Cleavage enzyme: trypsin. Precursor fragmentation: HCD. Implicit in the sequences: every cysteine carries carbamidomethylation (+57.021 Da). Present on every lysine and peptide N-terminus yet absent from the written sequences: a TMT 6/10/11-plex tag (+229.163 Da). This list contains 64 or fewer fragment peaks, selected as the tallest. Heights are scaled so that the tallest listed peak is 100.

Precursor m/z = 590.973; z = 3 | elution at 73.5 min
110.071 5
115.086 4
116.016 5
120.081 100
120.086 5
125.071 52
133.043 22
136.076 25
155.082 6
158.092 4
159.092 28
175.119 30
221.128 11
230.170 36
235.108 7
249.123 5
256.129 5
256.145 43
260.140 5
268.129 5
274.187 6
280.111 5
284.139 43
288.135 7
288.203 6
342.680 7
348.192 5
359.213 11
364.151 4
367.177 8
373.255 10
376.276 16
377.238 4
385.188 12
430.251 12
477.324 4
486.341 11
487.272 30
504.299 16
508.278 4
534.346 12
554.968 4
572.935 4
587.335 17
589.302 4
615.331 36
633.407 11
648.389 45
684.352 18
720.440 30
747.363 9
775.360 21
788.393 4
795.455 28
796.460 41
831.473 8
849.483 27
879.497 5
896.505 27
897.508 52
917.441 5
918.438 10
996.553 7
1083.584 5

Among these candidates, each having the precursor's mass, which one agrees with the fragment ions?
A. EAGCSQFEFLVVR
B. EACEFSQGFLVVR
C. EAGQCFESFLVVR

C; EAGQCFESFLVVR. Matches among the b and y ions: 8 for A, 7 for B and 13 for C.

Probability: 0.99
Interpreted peaks:
m/z 120.08: immonium F
m/z 133.04: immonium C(cam)
m/z 158.09: y1-17
m/z 175.12: y1
m/z 230.17: cleaved tag
m/z 274.19: y2
m/z 348.19: internal SFL
m/z 359.21: b1
m/z 364.15: internal FES
m/z 373.26: y3
m/z 430.25: b2
m/z 486.34: y4
m/z 487.27: b3
m/z 587.34: a4
m/z 615.33: b4
m/z 633.41: y5
m/z 720.44: y6
m/z 747.36: a5
m/z 775.36: b5
m/z 831.47: y7-18
m/z 849.48: y7
m/z 996.55: y8